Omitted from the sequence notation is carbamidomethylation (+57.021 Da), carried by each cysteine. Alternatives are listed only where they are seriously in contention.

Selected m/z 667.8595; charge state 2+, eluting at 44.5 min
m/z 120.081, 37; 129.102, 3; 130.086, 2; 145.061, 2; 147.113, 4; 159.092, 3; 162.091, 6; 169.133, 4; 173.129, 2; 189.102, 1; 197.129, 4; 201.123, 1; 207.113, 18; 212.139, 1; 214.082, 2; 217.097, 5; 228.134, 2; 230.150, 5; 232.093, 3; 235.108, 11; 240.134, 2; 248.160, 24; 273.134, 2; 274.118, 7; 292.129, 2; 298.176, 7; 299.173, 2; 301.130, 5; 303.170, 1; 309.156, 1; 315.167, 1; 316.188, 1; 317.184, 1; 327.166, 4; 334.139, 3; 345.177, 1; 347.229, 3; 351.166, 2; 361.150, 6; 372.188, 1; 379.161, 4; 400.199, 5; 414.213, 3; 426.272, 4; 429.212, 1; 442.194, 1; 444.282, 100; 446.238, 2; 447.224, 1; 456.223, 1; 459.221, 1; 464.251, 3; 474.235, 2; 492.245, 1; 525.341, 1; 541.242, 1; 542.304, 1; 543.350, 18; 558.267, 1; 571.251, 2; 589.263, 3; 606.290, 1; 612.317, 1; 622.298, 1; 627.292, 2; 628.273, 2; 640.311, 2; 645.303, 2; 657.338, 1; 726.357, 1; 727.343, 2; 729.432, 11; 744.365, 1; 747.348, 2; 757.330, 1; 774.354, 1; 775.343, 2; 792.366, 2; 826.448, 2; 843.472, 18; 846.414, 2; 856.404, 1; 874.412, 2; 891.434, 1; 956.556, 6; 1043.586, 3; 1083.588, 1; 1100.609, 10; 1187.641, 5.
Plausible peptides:
1. FSGSLNWVPVTK (0.99)
Modified residues: none
Theoretical neutral mass: 1333.7030 Da
Precursor error: +1.1 ppm
From protein: Cathepsin E (CTSE, P14091)
Protein's organism: Homo sapiens
Annotation: 147.113 is y1+ +K, 248.160 is y2+ +T, 347.229 is y3+ +V, 444.282 is y4+ +P, 543.350 is y5+ +V, 729.432 is y6+ +W, 843.472 is y7+ +N, 956.556 is y8+ +L, 1043.586 is y9+ +S, 1100.609 is y10+ +G, 1187.641 is y11+ +S, 235.108 is b2+ +FS, 292.129 is b3+ +G, 379.161 is b4+ +S, 492.245 is b5+ +L, 606.290 is b6+ +N, 792.366 is b7+ +W, 891.434 is b8+ +V, 129.102 is y1-H2O+, 130.086 is y1-NH3+, 230.150 is y2-H2O+, 426.272 is y4-H2O+, 525.341 is y5-H2O+, 826.448 is y7-NH3+, 1083.588 is y10-NH3+, 217.097 is b2-H2O+, 274.118 is b3-H2O+, 361.150 is b4-H2O+, 474.235 is b5-H2O+, 589.263 is b6-NH3+, 774.354 is b7-H2O+, 775.343 is b7-NH3+, 874.412 is b8-NH3+, 207.113 is a2+, 351.166 is a4+, 464.251 is a5+, 145.061 is internal SG, 169.133 is internal VP-CO, 173.129 is internal SL-CO, 197.129 is internal VP, 201.123 is internal SL, 214.082 is internal SGS-H2O, 228.134 is internal LN, 232.093 is internal SGS, 273.134 is internal NW-CO, 298.176 is internal PVT, 301.130 is internal NW, 315.167 is internal SLN, 345.177 is internal SGSL, 372.188 is internal GSLN, 400.199 is internal NWV, 414.213 is internal LNW, 120.081 is Imm-F, 159.092 is Imm-W

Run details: The sample was taken from Homo sapiens. Fragmentation mode: HCD.